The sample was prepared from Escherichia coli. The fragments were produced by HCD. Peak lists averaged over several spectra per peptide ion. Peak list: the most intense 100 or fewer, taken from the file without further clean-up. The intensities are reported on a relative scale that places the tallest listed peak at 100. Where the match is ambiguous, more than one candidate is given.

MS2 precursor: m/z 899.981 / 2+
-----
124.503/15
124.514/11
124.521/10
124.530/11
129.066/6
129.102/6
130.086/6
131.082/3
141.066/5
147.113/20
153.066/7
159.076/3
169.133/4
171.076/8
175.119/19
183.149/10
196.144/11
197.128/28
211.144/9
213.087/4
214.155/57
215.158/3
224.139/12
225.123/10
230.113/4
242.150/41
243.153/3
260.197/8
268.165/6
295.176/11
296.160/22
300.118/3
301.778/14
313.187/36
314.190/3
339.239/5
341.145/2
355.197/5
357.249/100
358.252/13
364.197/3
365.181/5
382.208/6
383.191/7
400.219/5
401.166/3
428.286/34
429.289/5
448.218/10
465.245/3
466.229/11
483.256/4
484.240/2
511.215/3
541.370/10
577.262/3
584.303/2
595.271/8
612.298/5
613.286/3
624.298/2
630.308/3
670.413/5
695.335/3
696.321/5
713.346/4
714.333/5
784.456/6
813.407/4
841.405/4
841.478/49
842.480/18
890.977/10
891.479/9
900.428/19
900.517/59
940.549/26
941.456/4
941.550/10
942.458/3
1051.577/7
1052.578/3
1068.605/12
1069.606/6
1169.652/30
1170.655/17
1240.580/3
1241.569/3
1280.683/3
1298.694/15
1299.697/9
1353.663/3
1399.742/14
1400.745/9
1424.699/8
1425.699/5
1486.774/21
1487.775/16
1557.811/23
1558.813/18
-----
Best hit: QLASTETQVGNELAPLK 99%
PTMs: none
Calculated mass: 1797.9472 Da
Intensity explained: 74%
Bond coverage: 15 of 16
Organism: Escherichia coli
Residues whose order the peaks leave open: Q1-L2
Explained peaks: 129.102 = y1-18, 130.086 = y1-17, 131.082 = int AS-28, 141.066 = int AS-18, 147.113 = y1, 159.076 = int AS, 183.149 = int PL-28, 211.144 = int PL, 214.155 = a2, 215.158 = a2+i, 224.139 = b2-18, 225.123 = b2-17, 230.113 = int TQ, 242.150 = b2, 243.153 = b2+i, 260.197 = y2, 295.176 = b3-18, 296.160 = b3-17, 313.187 = b3, 314.190 = b3+i, 339.239 = y3-18, 357.249 = y3, 358.252 = y3+i, 382.208 = b4-18, 383.191 = b4-17, 400.219 = b4, 428.286 = y4, 429.289 = y4+i, 483.256 = b5-18, 484.240 = b5-17, 541.370 = y5, 612.298 = b6-18, 613.286 = b6-17, 630.308 = b6, 670.413 = y6, 713.346 = b7-18, 714.333 = b7-17, 784.456 = y7, 841.405 = b8-18, 841.478 = y8, 842.480 = y8+i, 890.977 = precursor-18^2, 891.479 = precursor-18^2+i, 940.549 = y9, 941.456 = b9-17, 941.550 = y9+i, 942.458 = b9-17+i, 1051.577 = y10-17, 1052.578 = y10-17+i, 1068.605 = y10, 1069.606 = y10+i, 1169.652 = y11, 1170.655 = y11+i, 1240.580 = b12-18, 1241.569 = b12-17, 1280.683 = y12-18, 1298.694 = y12, 1299.697 = y12+i, 1353.663 = b13-18, 1399.742 = y13, 1400.745 = y13+i, 1424.699 = b14-18, 1425.699 = b14-18+i, 1486.774 = y14, 1487.775 = y14+i, 1557.811 = y15, 1558.813 = y15+i